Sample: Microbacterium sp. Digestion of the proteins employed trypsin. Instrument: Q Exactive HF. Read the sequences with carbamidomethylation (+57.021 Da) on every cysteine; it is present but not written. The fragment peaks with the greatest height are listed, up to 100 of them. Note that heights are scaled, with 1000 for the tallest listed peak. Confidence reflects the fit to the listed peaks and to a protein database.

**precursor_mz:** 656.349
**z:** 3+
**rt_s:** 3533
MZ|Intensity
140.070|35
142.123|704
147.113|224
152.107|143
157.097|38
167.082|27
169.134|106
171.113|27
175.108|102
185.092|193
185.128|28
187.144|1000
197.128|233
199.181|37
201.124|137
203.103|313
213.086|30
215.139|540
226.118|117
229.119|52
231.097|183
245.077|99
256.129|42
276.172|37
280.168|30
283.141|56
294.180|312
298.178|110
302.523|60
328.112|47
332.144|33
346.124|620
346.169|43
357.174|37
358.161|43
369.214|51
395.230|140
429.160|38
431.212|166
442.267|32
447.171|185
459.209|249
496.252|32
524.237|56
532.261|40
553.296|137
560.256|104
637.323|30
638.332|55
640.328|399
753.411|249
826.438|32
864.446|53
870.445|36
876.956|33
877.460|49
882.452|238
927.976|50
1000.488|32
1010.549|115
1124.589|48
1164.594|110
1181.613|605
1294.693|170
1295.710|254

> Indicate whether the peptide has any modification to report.
No, there is none to report.

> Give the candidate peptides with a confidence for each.
1) ITTEDIIGNKEISGTTFK: high

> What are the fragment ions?
147.113 = y1+ | 171.113 = IG internal | 175.108 = TT-CO internal | 185.092 = TT-H2O internal | 187.144 = a2+ | 197.128 = b2-H2O+ | 201.124 = IS internal | 203.103 = TT internal | 213.086 = TE-H2O internal | 215.139 = b2+ | 229.119 = DI internal | 231.097 = TE internal | 245.077 = ED internal | 276.172 = y2-H2O+ | 294.180 = y2+ | 298.178 = b3-H2O+ | 328.112 = TED-H2O internal | 332.144 = TTE internal | 346.124 = TED internal | 358.161 = EDI internal | 395.230 = y3+ | 447.171 = TTED internal | 459.209 = TEDI internal | 532.261 = a5+ | 553.296 = y5+ | 560.256 = b5+ | 640.328 = y6+ | 753.411 = y7+ | 826.438 = y15++ | 864.446 = y8-H2O+ | 876.956 = y16++ | 877.460 = y16++ M+1 | 882.452 = y8+ | 1010.549 = y9+ | 1124.589 = y10+ | 1164.594 = y11-NH3+ | 1181.613 = y11+ | 1294.693 = y12+

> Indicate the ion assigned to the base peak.
m/z 187.144 represents a2+, namely the first 2 residues (IT), charge 1+, minus CO.

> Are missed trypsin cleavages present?
n = 1; after K10.

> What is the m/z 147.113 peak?
m/z 147.113 is identified as y1+, representing the last residue (K), charge 1+.

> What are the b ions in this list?
b2 and b5.